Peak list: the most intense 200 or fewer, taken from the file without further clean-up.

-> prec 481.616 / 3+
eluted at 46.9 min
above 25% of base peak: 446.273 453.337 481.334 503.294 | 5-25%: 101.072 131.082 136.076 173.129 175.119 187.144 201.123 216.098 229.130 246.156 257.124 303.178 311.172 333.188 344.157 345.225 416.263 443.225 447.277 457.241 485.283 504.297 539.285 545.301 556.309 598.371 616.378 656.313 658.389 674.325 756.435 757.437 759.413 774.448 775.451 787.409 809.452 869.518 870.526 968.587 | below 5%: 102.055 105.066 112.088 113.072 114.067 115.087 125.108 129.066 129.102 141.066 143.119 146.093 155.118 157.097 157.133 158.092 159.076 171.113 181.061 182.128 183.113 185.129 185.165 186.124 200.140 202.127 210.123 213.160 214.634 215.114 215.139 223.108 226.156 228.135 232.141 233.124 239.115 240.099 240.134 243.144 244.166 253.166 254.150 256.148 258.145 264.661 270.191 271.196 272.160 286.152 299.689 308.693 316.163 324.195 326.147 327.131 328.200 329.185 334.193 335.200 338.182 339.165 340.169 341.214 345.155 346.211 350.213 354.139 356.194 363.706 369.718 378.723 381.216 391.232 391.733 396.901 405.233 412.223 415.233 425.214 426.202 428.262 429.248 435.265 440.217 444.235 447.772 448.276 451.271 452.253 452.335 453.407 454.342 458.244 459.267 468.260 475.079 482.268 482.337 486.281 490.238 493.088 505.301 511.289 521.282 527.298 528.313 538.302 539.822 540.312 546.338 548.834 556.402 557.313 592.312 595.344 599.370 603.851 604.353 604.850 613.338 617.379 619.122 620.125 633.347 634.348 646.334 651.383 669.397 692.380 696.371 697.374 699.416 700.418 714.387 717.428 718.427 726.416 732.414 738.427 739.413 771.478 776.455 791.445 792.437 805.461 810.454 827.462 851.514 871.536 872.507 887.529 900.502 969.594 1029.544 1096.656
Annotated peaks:
y1 +R: 175.119
y2 +A: 246.156
y3 +V: 345.225
y4 +T: 446.273
y5 +G: 503.294
y6 +L: 616.378
y6++: 308.693
y7 +T: 717.428
y8 +G: 774.448
y9 +L: 887.529
b2 +LS: 201.123
b3 +Q: 329.185
b4 +Q: 457.241
b5 +V: 556.309
b6 +L: 669.397
b7 +G: 726.416
b8 +T: 827.462
y1-NH3: 158.092
y2-NH3: 229.130
y3-NH3: 328.200
y4-H2O: 428.262
y4-NH3: 429.248
y4-H2O++: 214.634
y5-H2O: 485.283
y5-H2O++: 243.144
y6-H2O: 598.371
y6-H2O++: 299.689
y7-H2O: 699.416
y7-H2O++: 350.213
y8-H2O: 756.435
y8-H2O++: 378.723
y9-H2O: 869.518
y9-H2O++: 435.265
y10-H2O: 968.587
y11-H2O: 1096.656
b2-H2O: 183.113
b3-H2O: 311.172
b4-NH3: 440.217
b5-H2O: 538.302
b5-NH3: 539.285
b6-H2O: 651.383
b8-H2O: 809.452
a2: 173.129
a5: 528.313
int. GT-CO: 131.082
int. GT-H2O: 141.066
int. LG-CO: 143.119
int. GT: 159.076
int. LG: 171.113
int. VL-CO: 185.165
int. TL-CO: 187.144
int. QV-CO: 200.140
int. VL: 213.160
int. TL: 215.139
int. SQ: 216.098
int. QV: 228.135
int. GTV-H2O: 240.134
int. LGT-H2O: 254.150
int. QQ: 257.124
int. GTV: 258.145
int. LGT: 272.160
int. SQQ-H2O: 326.147
int. SQQ: 344.157
int. QQV: 356.194
int. SQQV: 443.225
imm Q: 101.072
imm R-NH3: 112.088
b2 isotope: 202.127
y4 isotope: 447.277
y4 2nd isotope: 448.276
b4 isotope: 458.244
y5 isotope: 504.297
y5 2nd isotope: 505.301
b5 isotope: 557.313
y6-H2O isotope: 599.370
y6 isotope: 617.379
y7-H2O isotope: 700.418
y7 isotope: 718.427
y8-H2O isotope: 757.437
y8 isotope: 775.451
y8 2nd isotope: 776.455
b8-H2O isotope: 810.454
y9-H2O isotope: 870.526
y9-H2O 2nd isotope: 871.536
y10-H2O isotope: 969.594
Rank 1: LSQQVLGTLGTVAR
Confidence: 99%
PTMs: none
Chemical formula: C62H111N19O20
Explained intensity: 65%
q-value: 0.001
Protein's organism: Frankia alni
Observed mass: 1441.826 Da

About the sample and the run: organism=Frankia alni ACN14a. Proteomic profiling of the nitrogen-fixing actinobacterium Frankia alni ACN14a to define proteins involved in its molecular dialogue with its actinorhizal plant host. Sample conditions: strain: ACN14a. Enzymatic digestion was performed using trypsin. Source instrument: Q Exactive.